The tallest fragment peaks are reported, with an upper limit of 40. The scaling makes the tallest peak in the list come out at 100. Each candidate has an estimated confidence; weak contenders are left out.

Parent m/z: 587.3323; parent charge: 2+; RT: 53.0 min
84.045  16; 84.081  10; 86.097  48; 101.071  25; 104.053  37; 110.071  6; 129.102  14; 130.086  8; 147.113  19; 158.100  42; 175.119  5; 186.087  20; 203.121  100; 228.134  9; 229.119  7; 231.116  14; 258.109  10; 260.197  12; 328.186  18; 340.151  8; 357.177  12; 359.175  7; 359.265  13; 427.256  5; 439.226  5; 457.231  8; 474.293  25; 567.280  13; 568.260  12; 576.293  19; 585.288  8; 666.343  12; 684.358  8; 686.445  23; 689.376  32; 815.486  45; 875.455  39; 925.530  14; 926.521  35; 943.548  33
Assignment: MVQEVIDVIK (99%)
Modified residues: none | Chemical formula: C52H92N12O16S | Theoretical neutral mass: 1172.6475 Da | Explained intensity: 71% | Bond coverage: 7 of 9 | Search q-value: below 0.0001 | Measured neutral mass: 1172.650 Da | Residues whose order the peaks leave open: M1-V2, V5-I6
Marked peaks: {"Imm-E-H2O": 84.045, "Imm-K-NH3": 84.081, "Imm-L/I": 86.097, "Imm-Q": 101.071, "Imm-M": 104.053, "y1-H2O": 129.102, "y1-NH3": 130.086, "y1": 147.113, "a2": 203.121, "int VQ": 228.134, "int EV": 229.119, "b2": 231.116, "int QE": 258.109, "y2": 260.197, "int VID": 328.186, "int VQE": 357.177, "b3": 359.175, "y3": 359.265, "int VIDV": 427.256, "int EVID": 457.231, "y4": 474.293, "y6": 686.445, "y7": 815.486, "y8-H2O": 925.530, "y8-NH3": 926.521, "y8": 943.548}

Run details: This sample is of Schistosoma mansoni origin. Experimental condition: material: esophageal fragment; time: adult, 45 days after mouse infection. Proteins were proteolysed with trypsin.